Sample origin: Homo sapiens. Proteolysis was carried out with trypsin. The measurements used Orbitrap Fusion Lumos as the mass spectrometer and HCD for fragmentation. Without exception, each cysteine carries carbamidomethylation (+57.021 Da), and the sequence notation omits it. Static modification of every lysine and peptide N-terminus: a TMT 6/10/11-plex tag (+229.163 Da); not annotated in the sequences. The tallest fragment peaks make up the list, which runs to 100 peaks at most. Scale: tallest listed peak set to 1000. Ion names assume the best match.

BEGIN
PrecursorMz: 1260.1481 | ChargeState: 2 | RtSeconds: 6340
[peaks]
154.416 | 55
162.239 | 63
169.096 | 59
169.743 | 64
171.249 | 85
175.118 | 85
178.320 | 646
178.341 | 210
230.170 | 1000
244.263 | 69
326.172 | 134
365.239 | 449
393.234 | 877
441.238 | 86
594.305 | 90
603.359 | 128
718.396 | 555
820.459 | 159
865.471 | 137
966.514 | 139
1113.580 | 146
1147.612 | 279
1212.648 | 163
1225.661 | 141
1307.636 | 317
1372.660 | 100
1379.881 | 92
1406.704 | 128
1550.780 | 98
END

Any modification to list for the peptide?
No, nothing to report.

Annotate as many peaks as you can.
175.12 (y1), 230.17 (intact tag), 326.17 (int. PLD), 365.24 (a1), 393.23 (b1), 594.31 (y5), 603.36 (b3), 718.40 (b4), 820.46 (y7), 865.47 (b5), 966.51 (b6), 1113.58 (b7), 1147.61 (y10), 1212.65 (b8), 1307.64 (y11), 1372.66 (b9), 1406.70 (y12)

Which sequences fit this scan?
YPLDFTFVCPTEIIAFSNR
Probability: 99%
Other contenders: none close